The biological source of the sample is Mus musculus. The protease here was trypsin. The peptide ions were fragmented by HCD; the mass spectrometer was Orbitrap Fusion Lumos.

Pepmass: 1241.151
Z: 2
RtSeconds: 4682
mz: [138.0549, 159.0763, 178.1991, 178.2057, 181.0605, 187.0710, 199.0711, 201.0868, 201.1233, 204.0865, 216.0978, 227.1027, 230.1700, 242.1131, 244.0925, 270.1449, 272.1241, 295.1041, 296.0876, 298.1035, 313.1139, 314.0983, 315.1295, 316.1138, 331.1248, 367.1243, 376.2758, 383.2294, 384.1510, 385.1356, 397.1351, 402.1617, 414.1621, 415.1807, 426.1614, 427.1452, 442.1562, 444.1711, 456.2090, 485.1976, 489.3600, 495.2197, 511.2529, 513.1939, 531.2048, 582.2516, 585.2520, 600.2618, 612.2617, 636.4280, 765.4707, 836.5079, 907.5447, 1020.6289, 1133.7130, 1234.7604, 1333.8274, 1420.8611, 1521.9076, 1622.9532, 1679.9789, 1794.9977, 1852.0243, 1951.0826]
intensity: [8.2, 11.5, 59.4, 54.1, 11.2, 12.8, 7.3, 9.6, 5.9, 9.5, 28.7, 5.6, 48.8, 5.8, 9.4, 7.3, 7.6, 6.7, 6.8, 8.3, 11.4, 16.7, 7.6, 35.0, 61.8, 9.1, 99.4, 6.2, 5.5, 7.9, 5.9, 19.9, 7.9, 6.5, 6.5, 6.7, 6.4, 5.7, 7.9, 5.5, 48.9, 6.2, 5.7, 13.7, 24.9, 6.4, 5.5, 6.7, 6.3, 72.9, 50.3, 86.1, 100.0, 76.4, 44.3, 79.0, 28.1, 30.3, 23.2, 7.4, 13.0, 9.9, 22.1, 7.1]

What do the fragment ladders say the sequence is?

Given a precursor m/z of 1241.151 and a charge of 2+, the neutral mass equals 2480.287 Da.

For the y series, read from the C-terminus and start from water plus a proton (19.018):
y1 376.2758: +357.2580 = K(+229.16)
y2 489.3600: +113.0842 = L/I
y3 636.4280: +147.0680 = F
y4 765.4707: +129.0427 = E
y5 836.5079: +71.0372 = A
y6 907.5447: +71.0368 = A
y7 1020.6289: +113.0842 = L/I
y8 1133.7130: +113.0841 = L/I
y9 1234.7604: +101.0474 = T
y10 1333.8274: +99.0670 = V
y11 1420.8611: +87.0337 = S
y12 1521.9076: +101.0465 = T
y13 1622.9532: +101.0456 = T
y14 1679.9789: +57.0257 = G
y15 1794.9977: +115.0188 = D
y16 1852.0243: +57.0266 = G
y17 1951.0826: +99.0583 = V
Subtract the last y ion from the whole peptide (MH+): 530.21 = an unassigned stretch

b ions: N-terminus first, starting mass one proton (1.007):
b2 216.0978: +215.0905 = a gap that may be N + T, or Q + S (this step gives no order)
b3 331.1248: +115.0270 = D
b4 402.1617: +71.0369 = A
b5 531.2048: +129.0431 = E

The steps fix [gap 215.0905]DAEVGDGTTSVTLLAAEFLK[+229.1629], where a mass stands for residues that they leave open. L is written for L/I.

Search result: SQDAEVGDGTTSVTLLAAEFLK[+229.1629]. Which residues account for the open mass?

The gap of 215.0905 is SQ, calculated 215.091.
Total: 2480.285 Da calculated, 2480.287 Da from the precursor.

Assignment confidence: very strong, 99%
Explained peaks: 159.0763 -> int GT, 187.0710 -> int DA, 199.0711 -> b2-NH3+, 201.0868 -> int AE, 201.1233 -> int VT, 216.0978 -> b2+, 230.1700 -> whole tag, 244.0925 -> int QD, 272.1241 -> int VGD, 298.1035 -> int DAE-H2O, 313.1139 -> b3-H2O+, 314.0983 -> b3-NH3+, 315.1295 -> int QDA, 316.1138 -> int DAE, 331.1248 -> b3+, 376.2758 -> y1+, 384.1510 -> b4-H2O+, 385.1356 -> b4-NH3+, 402.1617 -> b4+, 415.1807 -> int DAEV, 444.1711 -> int QDAE, 489.3600 -> y2+, 513.1939 -> b5-H2O+, 531.2048 -> b5+, 612.2617 -> b6-H2O+, 636.4280 -> y3+, 765.4707 -> y4+, 836.5079 -> y5+, 907.5447 -> y6+, 1020.6289 -> y7+, 1133.7130 -> y8+, 1234.7604 -> y9+, 1333.8274 -> y10+, 1420.8611 -> y11+, 1521.9076 -> y12+, 1622.9532 -> y13+, 1679.9789 -> y14+, 1794.9977 -> y15+, 1852.0243 -> y16+, 1951.0826 -> y17+